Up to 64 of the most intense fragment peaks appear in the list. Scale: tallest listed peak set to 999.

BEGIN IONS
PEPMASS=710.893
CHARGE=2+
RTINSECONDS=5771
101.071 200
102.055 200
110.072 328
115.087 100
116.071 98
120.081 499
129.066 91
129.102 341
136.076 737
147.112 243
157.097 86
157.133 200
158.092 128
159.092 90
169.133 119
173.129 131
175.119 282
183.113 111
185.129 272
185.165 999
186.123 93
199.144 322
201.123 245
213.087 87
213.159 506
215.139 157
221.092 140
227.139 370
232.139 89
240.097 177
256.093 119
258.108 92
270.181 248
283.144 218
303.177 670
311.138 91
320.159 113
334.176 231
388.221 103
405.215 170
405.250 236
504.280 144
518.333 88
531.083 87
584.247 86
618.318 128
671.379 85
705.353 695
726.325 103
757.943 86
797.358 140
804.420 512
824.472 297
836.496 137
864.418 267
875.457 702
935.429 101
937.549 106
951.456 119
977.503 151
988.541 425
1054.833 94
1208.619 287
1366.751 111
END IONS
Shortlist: {"LVGYLAVSLSDQR": "99%"}
Modified residues: none; Elemental formula: C63H105N17O20; Intensity explained: 58%; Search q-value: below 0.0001; Precursor neutral mass: 1419.771 Da
Ions assigned:
- 175.119: y1
- 303.177: y2
- 618.318: y5
- 705.353: y6
- 804.420: y7
- 875.457: y8
- 988.541: y9
- 1208.619: y11
- 213.159: b2
- 270.181: b3
- 158.092: y1-NH3
- 185.165: a2
- 129.102: int. VG-CO
- 157.097: int. VG
- 157.133: int. LA-CO
- 173.129: int. SL-CO
- 183.113: int. SL-H2O
- 185.129: int. LA
- 201.123: int. SL
- 221.092: int. GY
- 320.159: int. VGY
- 334.176: int. GYL
- 405.215: int. GYLA
- 101.071: imm(Q)
- 136.076: imm(Y)

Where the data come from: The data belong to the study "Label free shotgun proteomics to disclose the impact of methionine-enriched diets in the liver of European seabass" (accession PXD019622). Sample origin: Dicentrarchus labrax. Sample details: material: liver; time: 85 days of feeding. Enzyme: trypsin. The mass spectrometer was Q Exactive.